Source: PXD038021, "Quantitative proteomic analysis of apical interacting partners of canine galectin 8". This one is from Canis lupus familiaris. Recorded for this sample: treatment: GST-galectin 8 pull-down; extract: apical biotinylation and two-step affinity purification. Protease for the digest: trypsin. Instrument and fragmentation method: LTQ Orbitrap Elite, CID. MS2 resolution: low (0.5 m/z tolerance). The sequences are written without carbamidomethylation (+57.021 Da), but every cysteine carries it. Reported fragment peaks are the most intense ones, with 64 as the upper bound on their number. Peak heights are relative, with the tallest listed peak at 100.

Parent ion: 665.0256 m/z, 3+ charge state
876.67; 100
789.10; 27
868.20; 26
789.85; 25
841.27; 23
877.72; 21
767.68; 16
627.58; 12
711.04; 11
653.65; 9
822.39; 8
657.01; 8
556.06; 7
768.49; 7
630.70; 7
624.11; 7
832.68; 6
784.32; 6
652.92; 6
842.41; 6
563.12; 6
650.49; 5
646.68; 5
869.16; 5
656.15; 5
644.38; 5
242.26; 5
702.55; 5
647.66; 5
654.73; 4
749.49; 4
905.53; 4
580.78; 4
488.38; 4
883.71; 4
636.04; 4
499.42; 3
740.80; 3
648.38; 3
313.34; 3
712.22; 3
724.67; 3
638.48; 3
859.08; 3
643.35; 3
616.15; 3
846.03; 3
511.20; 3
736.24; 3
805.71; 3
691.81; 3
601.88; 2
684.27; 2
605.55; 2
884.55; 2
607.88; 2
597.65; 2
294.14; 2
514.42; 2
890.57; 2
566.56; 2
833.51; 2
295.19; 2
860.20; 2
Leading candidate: LKAFLSSPEHVNRPINGN
Chance of being right: 99%
Modified residues: none
Cleavages seen: 7 of 17
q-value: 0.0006
Measured neutral mass: 1992.055 Da
Cleavage: one end was not made by the enzyme
Peak assignments: b2 = 242.26, b3 = 313.34, y17^3+ = 627.58, y13^2+ = 711.04, y14^2+ = 767.68, y7 = 784.32, b14^2+ = 789.10, y15^2+ = 841.27, y16^2+ = 876.67